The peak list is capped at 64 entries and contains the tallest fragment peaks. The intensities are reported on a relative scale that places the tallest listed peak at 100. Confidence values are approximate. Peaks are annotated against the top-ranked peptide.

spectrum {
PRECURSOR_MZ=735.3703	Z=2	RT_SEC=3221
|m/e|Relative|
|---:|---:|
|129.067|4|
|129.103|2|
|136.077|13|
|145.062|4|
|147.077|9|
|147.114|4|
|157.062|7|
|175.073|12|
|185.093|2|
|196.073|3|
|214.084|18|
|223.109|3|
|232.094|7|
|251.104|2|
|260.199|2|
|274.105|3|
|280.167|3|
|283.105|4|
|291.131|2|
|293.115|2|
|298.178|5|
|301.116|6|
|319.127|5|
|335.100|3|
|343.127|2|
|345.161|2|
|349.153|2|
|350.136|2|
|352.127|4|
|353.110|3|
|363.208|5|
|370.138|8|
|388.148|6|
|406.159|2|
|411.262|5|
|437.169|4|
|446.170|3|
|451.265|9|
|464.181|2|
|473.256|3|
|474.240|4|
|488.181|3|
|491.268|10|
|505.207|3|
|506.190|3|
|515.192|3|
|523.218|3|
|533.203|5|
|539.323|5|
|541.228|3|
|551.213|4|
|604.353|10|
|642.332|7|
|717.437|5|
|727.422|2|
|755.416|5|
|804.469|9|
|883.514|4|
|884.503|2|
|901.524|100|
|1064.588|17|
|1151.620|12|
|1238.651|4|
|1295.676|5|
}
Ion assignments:
147.114: y1 +K
260.199: y2 +L
363.208: y3 +C
491.268: y4 +Q
604.353: y5 +L
717.437: y6 +L
804.469: y7 +S
901.524: y8 +P
451.265: y8²⁺
1064.588: y9 +Y
1151.620: y10 +S
1238.651: y11 +S
1295.676: y12 +G
175.073: b2 +SS
232.094: b3 +G
319.127: b4 +S
406.159: b5 +S
129.103: y1-H2O
473.256: y4-H2O
474.240: y4-NH3
883.514: y8-H2O
884.503: y8-NH3
157.062: b2-H2O
214.084: b3-H2O
301.116: b4-H2O
388.148: b5-H2O
551.213: b6-H2O
147.077: a2
291.131: a4
145.062: internal SG
185.093: internal PS
223.109: internal SY-CO
251.104: internal SY
280.167: internal PSL-H2O
298.178: internal PSL
345.161: internal LQC
411.262: internal PSLL
539.323: internal PSLLQ
642.332: internal PSLLQC
136.077: immonium Y
Proposed sequence: SSGSSYPSLLQCLK
How sure: 99%
Modified residues: none
Molecular formula: C63H104N16O22S
Mass error: +1.9 ppm
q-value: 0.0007
From protein: Trypsin (P00761)
Position in protein: 134-147
Species: Sus scrofa
Measured neutral mass: 1468.726 Da
Residues whose order the peaks leave open: none

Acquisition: This one is from Trichoplusia ni. The sample: strain: High Five cells; material: purified recombinant human UBR4/KCMF1/CALM1 complex with copurified insect proteins; extract: HisTrap affinity and size-exclusion purification. Proteolysis was carried out with trypsin. Fragmentation by HCD; spectra measured on Orbitrap Exploris 480.